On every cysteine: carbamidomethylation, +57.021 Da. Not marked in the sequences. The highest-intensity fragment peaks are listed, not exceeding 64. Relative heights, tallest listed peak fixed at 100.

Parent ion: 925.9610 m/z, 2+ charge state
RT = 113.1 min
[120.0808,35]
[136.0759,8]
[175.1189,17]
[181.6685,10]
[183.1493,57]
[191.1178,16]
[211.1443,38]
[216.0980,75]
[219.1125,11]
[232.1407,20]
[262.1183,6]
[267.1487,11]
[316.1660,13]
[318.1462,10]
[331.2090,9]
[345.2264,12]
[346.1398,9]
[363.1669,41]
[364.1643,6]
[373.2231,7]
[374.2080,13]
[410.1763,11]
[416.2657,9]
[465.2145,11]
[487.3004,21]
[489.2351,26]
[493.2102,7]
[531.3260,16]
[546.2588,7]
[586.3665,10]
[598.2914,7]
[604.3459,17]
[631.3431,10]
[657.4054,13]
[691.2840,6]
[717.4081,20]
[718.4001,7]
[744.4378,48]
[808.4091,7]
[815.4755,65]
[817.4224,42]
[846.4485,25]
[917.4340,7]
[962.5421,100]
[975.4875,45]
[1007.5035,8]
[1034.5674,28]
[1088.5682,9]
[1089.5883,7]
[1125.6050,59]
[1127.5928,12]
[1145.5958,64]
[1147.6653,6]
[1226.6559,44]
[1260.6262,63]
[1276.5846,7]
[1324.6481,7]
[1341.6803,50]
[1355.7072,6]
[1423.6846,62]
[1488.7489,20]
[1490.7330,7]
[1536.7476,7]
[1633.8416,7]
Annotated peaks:
y1: 175.12
y3: 345.23
y4: 416.27
y5: 487.30
y6: 586.37
y7: 657.41
y8: 744.44
y9: 815.48
y10: 962.54
y11: 1125.61
y12: 1226.66
y13: 1341.68
y14: 1488.75
b2: 216.10
b3: 363.17
y13-NH3: 1324.65
b3-NH3: 346.14
b4-NH3: 493.21
internal-NF: 262.12
immonium F: 120.08
immonium Y: 136.08
Rank 1: TNFFDTYFASAVAAGIR
Match confidence: 0.98
Elemental formula: C86H123N21O25
Calculated monoisotopic mass: 1849.8999 Da
Mass error: +4.1 ppm
Bond coverage: 14 of 16
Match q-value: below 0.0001
Protein's organism: Mycobacterium tuberculosis
Observed mass: 1849.907 Da
Residues whose order the peaks leave open: T1-N2, G15-I16
Another precursor seems to contribute: AFPLYDGLEEWSLVGR (2+), giving b2 219.11, y2 232.14, b3 316.17, y3 331.21, y5 531.33, y6 717.41, y7 846.45, y8 975.49, y9 1088.57, y10 1145.60, y11 1260.63, y12 1423.68

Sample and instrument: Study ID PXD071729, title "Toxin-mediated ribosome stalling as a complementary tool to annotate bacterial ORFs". The sample derives from Mycobacterium tuberculosis H37Rv. The digest was prepared with trypsin. MS/MS acquired on Orbitrap Eclipse.